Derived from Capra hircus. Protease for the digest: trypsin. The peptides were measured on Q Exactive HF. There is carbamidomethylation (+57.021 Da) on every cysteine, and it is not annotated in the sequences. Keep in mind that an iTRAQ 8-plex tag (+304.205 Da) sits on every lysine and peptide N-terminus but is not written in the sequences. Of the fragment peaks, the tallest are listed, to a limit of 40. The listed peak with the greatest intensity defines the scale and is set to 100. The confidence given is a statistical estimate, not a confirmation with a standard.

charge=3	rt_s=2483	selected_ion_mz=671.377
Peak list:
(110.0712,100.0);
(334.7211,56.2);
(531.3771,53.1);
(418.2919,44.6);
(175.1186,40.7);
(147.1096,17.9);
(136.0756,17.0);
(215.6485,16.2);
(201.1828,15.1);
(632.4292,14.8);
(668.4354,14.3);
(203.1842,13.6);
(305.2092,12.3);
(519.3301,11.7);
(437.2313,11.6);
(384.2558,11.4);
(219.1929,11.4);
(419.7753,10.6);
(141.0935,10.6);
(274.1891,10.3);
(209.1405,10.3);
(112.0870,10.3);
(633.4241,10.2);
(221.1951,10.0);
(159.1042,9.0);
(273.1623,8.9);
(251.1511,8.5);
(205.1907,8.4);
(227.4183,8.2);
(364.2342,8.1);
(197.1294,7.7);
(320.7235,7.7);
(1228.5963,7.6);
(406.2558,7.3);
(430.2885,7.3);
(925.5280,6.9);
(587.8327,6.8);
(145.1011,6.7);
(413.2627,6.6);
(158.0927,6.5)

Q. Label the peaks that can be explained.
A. 175.1186 = y1 +R, 430.2885 = y3 +VR, 215.6485 = y3²⁺, 273.1623 = y4²⁺ +D, 437.2313 = y7²⁺ +VND, 418.2919 = b1 +L, 531.3771 = b2 +L, 668.4354 = b3 +H, 334.7211 = b3²⁺, 384.2558 = b4²⁺ +V, 419.7753 = b5²⁺ +A, 158.0927 = y1-NH3, 413.2627 = y3-NH3, 1228.5963 = y11-NH3, 251.1511 = LH internal, 110.0712 = immonium H, 112.0870 = immonium R-NH3, 305.2092 = whole tag

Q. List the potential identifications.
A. LLHVAVSDVNDDVRR
Estimated confidence: 99%

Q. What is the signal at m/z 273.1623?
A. The signal at m/z 273.1623 is annotated y4²⁺: the last 4 residues (DVRR), charge 2+.

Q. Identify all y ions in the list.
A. y1, y3, y4 and y7.

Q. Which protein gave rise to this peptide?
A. 26S proteasome non-ATPase regulatory subunit 1 (PSMD1, A0A452EYN6), residues 602 to 616; number of other genes with the same peptide: 2.